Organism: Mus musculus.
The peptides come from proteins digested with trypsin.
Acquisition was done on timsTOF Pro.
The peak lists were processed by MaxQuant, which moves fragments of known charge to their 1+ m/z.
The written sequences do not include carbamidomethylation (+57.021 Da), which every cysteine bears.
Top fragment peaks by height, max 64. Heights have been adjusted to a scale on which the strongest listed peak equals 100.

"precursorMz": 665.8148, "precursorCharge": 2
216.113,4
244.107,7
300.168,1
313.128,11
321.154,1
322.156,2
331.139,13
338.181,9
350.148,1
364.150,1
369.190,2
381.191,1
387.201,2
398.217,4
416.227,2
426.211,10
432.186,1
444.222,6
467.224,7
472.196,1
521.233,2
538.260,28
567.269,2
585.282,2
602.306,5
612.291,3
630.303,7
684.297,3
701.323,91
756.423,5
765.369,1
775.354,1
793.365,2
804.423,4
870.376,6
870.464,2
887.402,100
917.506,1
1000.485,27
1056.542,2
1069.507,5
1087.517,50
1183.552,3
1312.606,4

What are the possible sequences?
1) GWSLWYAEYR | high, 99%

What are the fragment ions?
216.11	a2
244.11	b2
300.17	internal LW
313.13	b3-H2O
321.15	y2-NH3
322.16	internal WY-CO
331.14	b3
338.18	y2
350.15	internal WY
364.15	internal YAE
369.19	internal WSL-H2O
387.20	internal WSL
416.23	a4
426.21	b4-H2O
444.22	b4
467.22	y3
521.23	y4-NH3
538.26	y4
602.31	a5
612.29	b5-H2O
630.30	b5
684.30	y5-NH3
701.32	y5
765.37	a6
775.35	b6-H2O
793.37	b6
870.38	y6-NH3
887.40	y6
1000.49	y7
1069.51	y8-H2O
1087.52	y8